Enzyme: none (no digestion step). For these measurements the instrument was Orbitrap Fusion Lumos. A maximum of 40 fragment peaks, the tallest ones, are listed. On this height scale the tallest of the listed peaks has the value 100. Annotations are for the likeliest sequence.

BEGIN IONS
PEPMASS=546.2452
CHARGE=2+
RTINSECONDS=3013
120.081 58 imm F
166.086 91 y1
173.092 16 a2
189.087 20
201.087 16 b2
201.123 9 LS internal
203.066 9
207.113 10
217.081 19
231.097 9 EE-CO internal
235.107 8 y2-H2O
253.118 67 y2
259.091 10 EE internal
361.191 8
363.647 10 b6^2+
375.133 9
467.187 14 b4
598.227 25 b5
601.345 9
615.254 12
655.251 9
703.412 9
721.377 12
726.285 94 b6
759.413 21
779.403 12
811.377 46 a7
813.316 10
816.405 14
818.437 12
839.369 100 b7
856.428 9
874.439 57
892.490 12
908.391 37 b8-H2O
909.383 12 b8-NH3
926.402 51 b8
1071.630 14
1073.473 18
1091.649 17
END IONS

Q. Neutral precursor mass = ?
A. (m/z − 1.00728) × 2 = 1090.476 Da.

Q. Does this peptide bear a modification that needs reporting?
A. No reportable modification.

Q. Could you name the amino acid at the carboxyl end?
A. F, phenylalanine.

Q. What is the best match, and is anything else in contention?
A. {"AEEHMQLSF": "near certain"}

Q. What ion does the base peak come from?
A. mz=839.369; ion=b7; description=the first 7 residues (AEEHMQL), charge 1+

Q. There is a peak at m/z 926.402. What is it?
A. Assignment for m/z 926.402: b8, i.e. the first 8 residues (AEEHMQLS), charge 1+.

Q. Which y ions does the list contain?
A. y1 and y2.

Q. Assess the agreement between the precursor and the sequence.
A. The theoretical value, m/z 546.2449, yields a relative error of +0.5 ppm.